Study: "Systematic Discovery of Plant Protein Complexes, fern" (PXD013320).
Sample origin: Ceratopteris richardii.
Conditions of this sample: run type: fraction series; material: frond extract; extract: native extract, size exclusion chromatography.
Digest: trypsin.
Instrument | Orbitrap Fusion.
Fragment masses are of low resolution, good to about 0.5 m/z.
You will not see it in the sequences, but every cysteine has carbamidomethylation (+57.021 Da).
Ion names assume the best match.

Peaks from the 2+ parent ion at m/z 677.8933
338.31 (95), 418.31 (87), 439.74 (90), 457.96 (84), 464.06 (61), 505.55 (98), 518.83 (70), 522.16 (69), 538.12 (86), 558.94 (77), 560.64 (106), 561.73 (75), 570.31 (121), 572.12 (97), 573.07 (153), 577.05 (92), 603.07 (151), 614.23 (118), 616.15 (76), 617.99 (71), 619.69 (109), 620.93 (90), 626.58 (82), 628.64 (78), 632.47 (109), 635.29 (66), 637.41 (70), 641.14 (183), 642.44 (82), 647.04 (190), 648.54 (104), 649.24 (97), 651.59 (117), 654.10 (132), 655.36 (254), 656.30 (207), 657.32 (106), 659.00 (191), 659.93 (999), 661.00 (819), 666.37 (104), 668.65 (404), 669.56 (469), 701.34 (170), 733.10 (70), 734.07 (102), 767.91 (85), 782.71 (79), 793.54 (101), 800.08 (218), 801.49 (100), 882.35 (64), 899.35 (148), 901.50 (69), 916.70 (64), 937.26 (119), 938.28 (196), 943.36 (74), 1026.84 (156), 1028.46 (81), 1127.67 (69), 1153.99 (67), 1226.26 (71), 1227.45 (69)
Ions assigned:
- b(5)-NH3, 538.12
- y(5), 573.07
- b(6), 654.10
- p-H2O++, 668.65
- p-NH3++, 669.56
- y(6), 701.34
- y(7), 800.08
- y(8)-NH3, 882.35
- y(8), 899.35
- y(11), 1226.26
Top hit: KAQQVVQVEAVR
Match probability: 0.95
PTMs: none; Calculated monoisotopic mass: 1353.7728 Da; Share of listed intensity explained: 21%; Backbone bonds with an ion: 5 of 11; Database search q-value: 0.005; Protein match: Nucleoid-associated protein (KP509_29G037500, A0A8T2R610); Protein positions: 83-94; Taxon: Ceratopteris richardii; Stretches of unproven order: A2-Q4, V8-R12